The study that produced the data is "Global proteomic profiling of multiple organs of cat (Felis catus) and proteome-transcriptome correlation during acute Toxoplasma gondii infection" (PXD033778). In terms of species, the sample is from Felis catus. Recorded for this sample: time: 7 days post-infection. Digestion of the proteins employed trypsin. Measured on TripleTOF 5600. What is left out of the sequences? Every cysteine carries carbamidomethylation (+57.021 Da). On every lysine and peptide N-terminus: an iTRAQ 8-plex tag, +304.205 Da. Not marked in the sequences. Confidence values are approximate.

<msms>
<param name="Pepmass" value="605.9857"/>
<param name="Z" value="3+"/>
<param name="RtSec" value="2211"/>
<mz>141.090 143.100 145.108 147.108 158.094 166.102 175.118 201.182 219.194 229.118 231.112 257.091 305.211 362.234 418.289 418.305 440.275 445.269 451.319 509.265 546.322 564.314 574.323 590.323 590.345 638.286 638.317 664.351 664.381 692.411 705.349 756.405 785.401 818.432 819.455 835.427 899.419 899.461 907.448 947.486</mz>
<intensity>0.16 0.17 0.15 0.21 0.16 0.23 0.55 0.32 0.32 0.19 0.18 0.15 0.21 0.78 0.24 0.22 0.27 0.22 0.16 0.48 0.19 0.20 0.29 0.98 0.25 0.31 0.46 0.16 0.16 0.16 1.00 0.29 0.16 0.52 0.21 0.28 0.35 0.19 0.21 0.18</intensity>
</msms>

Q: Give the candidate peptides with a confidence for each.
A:
1. GM[Oxidation]EFNVLDSLNTR | strong

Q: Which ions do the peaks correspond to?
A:
| m/z | ion |
|---|---|
| 158.094 | y1-NH3 |
| 175.118 | y1 |
| 229.118 | LD internal |
| 305.211 | cleaved tag |
| 362.234 | b1 |
| 445.269 | b2-CH4SO |
| 509.265 | b2 |
| 590.323 | y5 |
| 705.349 | y6 |
| 818.432 | y7 |
| 835.427 | b5-CH4SO |
| 899.419 | b5 |

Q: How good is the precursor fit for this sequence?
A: Against the calculated m/z of 605.9786, the error is +11.7 ppm.

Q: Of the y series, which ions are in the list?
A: y1, y5, y6 and y7.

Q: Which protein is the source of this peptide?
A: AP-3 complex subunit delta domain-containing protein (AP3D1, A0ABI8AS10), residues 1026 to 1038.

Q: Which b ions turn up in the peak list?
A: b1, b2 and b5.